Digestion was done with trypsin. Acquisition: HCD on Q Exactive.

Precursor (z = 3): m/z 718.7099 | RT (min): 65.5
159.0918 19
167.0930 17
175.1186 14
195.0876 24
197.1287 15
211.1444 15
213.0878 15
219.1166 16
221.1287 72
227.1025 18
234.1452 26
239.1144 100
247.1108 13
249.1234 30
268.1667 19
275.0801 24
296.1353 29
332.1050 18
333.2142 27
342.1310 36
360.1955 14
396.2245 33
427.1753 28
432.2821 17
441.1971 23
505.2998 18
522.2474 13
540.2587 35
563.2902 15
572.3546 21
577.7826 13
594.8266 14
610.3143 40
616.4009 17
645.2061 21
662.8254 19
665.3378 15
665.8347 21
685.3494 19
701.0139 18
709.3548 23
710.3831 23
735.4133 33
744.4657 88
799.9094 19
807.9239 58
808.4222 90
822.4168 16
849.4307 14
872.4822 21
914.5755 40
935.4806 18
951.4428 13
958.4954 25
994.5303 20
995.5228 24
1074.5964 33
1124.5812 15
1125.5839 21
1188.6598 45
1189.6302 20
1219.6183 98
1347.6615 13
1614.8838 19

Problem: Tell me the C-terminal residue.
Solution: Arginine, R.

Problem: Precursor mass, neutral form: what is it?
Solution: Subtract 1.00728 from the m/z and multiply the result by 3: 2153.108 Da.

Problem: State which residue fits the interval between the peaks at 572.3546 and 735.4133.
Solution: The gap comes to 163.0587. The residue that fits is tyrosine (Y), residue mass 163.0633.

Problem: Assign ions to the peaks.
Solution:
mz,ion
175.12,y1 +R
572.35,y5
735.41,y6 +Y
872.48,y7 +H
1219.62,y10 +PYS
610.31,y10++
807.92,y14++
958.50,y17++ +GML
239.11,b2 +TH
296.14,b3 +G
427.18,b4 +M
540.26,b5 +L
935.48,b9
665.34,y11-H2O++
665.83,y11-NH3++
522.25,b5-H2O
268.17,int. LPG
396.22,int. PGLQ
808.42,y14++ isotope

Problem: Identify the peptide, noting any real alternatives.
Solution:
1. THGMLPGLQPYSHYALNVR: 99%

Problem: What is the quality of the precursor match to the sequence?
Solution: The m/z should be 718.7020 in theory, so the error is +11.1 ppm.

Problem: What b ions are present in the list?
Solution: b2, b3, b4, b5 and b9.

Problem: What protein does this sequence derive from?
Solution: Neuronal cell adhesion molecule (Nrcam, Q810U4), residues 905 to 923.